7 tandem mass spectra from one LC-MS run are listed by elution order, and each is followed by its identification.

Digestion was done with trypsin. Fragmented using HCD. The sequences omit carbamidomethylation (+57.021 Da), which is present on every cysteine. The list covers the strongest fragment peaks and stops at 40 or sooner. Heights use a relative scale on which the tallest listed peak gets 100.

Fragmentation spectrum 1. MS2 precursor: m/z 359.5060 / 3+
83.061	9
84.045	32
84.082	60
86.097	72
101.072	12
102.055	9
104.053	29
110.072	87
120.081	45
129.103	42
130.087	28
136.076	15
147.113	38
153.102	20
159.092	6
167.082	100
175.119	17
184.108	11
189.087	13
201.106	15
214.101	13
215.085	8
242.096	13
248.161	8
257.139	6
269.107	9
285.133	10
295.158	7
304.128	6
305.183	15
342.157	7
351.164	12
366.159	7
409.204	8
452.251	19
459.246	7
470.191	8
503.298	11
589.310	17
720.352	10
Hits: {"QMPMHFGTK": "99%"}
Formula: C47H73N13O12S2; Mass error: +1.7 ppm; Bond coverage: 7 of 8; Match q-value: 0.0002
Identified fragments:
110.072: imm. H
84.082: imm. K-NH3
120.081: imm. F
129.103: y1-H2O
147.113: y1
84.045: imm. Q-NH3
104.053: imm. M
130.087: y1-NH3
452.251: y4
589.310: y5
305.183: y3
242.096: b2-H2O
101.072: a1
285.133: HF internal
720.352: y6
269.107: MH internal
409.204: y7++
470.191: b4-H2O
248.161: y2
366.159: PMH internal
342.157: HFG internal
295.158: y5++
304.128: b5-H2O++
257.139: HF-CO internal

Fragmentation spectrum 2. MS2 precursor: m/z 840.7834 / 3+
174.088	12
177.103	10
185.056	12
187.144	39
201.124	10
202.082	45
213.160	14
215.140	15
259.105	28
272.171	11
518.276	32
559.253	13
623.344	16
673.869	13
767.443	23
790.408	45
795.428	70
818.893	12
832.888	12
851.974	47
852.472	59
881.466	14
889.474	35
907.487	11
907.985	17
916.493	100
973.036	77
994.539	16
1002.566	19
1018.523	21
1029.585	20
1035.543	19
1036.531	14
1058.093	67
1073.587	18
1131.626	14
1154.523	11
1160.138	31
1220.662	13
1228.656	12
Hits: {"NSGFGLIEIGSVTPIPQPGNNRPR": "99%"}
Formula: C110H178N34O34; Mass error: +1.5 ppm; Bond coverage: 12 of 23; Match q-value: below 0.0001
Identified fragments:
916.493: y17++
973.036: y18++
795.428: y15++
1058.093: y20++
852.472: y16++ 13C
851.974: y16++
202.082: b2
518.276: y9++
1160.138: y22++
259.105: b3
1018.523: y9-NH3
1029.585: y19++
1035.543: y9
907.985: y17-NH3++
623.344: y11++
1131.626: y21++
559.253: b6-NH3
673.869: y12++
174.088: a2
185.056: b2-NH3
1228.656: y11-NH3
272.171: y2
907.487: y17-H2O++
201.124: VT internal

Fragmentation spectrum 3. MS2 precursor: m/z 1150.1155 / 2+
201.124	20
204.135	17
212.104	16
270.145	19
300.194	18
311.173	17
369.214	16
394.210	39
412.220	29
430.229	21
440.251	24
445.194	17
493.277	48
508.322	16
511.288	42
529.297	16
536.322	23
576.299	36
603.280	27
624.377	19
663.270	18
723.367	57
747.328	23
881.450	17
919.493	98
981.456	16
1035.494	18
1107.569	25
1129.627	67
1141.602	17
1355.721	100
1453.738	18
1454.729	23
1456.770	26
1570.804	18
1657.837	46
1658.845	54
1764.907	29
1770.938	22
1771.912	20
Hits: {"AASVTVISNTPEPLPVFGSDIGK": "99%"}
Formula: C103H167N25O34; Mass error: +2.5 ppm; Bond coverage: 11 of 22; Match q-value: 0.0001
Identified fragments:
1355.721: y13
919.493: y9
1129.627: y11
723.367: y7
1658.845: y16 13C
1657.837: y16
511.288: b6-H2O
576.299: y6
412.220: b5-H2O
603.280: PVFGSD internal
1456.770: y14
1770.938: y17
430.229: b5
201.124: VT internal
624.377: b7-H2O
300.194: y3-NH3
1570.804: y15
1141.602: prec-NH3++
204.135: y2
311.173: b4-H2O
529.297: b6
212.104: b3-H2O

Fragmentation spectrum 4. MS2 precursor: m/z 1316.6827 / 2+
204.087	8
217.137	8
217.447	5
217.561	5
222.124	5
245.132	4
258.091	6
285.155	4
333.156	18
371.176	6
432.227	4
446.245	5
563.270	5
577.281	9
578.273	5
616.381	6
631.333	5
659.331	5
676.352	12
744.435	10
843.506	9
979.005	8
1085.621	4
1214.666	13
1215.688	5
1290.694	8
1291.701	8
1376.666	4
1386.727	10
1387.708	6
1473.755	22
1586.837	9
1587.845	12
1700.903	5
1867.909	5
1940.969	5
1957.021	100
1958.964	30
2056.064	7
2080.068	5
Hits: {"MIFGQVPCLLSGDEEIVQSGAIIR": "90%"}
Formula: C115H190N30O36S2; Mass error: +4.1 ppm; Bond coverage: 11 of 23; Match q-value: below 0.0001
Identified fragments:
1957.021: y18
1473.755: y14
333.156: FGQ internal
1214.666: y11
1587.845: y15 13C
676.352: b6
744.435: y7
1386.727: y13
577.281: b5
1586.837: y15
843.506: y8
979.005: y18++
217.137: a2
2056.064: y19
371.176: PCL internal
258.091: PC internal
616.381: y6
659.331: b6-NH3
432.227: FGQV internal
245.132: b2
1085.621: y10
285.155: GQV internal

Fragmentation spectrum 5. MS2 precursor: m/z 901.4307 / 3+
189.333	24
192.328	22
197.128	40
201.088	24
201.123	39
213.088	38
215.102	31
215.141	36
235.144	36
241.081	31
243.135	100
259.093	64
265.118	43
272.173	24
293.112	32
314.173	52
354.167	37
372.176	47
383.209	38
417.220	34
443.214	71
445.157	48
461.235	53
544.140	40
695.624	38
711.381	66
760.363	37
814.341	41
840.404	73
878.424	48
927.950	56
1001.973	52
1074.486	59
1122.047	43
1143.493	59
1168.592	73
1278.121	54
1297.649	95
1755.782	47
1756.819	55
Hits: {"ALEELEYVDDDIETNLEHLANEK": "90%"}
Formula: C116H180N28O46; Mass error: +3.6 ppm; Bond coverage: 8 of 22; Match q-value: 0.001
Identified fragments:
1297.649: y11
1168.592: y10
443.214: b4
711.381: y6
927.950: y16++
461.235: y4
314.173: b3
445.157: VDDD internal
372.176: LEE internal
1755.782: y15
354.167: LEE-H2O internal

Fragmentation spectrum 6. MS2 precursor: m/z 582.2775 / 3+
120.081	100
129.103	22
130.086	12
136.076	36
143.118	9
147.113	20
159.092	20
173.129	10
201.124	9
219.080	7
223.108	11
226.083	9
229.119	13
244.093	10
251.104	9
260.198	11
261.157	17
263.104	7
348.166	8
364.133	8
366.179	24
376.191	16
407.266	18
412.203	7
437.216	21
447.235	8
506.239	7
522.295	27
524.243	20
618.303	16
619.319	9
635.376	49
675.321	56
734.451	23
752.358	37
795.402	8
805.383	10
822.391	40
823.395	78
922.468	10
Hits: {"YSMADAENEVIDFLK": "99%"}
Formula: C77H117N17O27S; Mass error: +4.6 ppm; Bond coverage: 7 of 14; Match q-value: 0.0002
Identified fragments:
120.081: imm. F
635.376: y5
136.076: imm. Y
522.295: y4
734.451: y6
129.103: y1-H2O
147.113: y1
407.266: y3
376.191: IDF internal
130.086: y1-NH3
223.108: a2
260.198: y2
251.104: b2
364.133: b3-H2O
Another precursor seems to contribute: DLHASLDAVFGGNWNK/3 at m/z 581.95, with b2 229.119, y2 261.157, b3 366.179, b4 437.216, y3 447.235, y5 618.303, y6 675.321, b7 752.358, y7 822.391, b8 823.395, b9 922.468

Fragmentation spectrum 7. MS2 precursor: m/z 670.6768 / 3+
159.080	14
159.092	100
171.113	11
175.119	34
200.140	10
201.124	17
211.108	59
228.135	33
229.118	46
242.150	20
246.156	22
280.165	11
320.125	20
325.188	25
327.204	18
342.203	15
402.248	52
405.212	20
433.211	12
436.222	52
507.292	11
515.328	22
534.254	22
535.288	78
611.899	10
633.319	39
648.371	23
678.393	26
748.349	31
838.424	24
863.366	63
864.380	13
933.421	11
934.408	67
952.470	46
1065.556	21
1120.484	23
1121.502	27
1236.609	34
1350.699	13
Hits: {"[+42.0106]-SVLGFDIGNLNCYIGVAR": "99%"}
Formula: C89H140N24O27S; Mass error: +2.2 ppm; Bond coverage: 11 of 17; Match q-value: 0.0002
Identified fragments:
211.108: b2-H2O
402.248: y4
229.118: b2
952.470: y8
175.119: y1
1236.609: y11
228.135: GVA internal
678.393: y6
838.424: y7
246.156: y2
515.328: y5
1065.556: y9
320.125: GFD internal
201.124: a2
342.203: b3
433.211: LGFD internal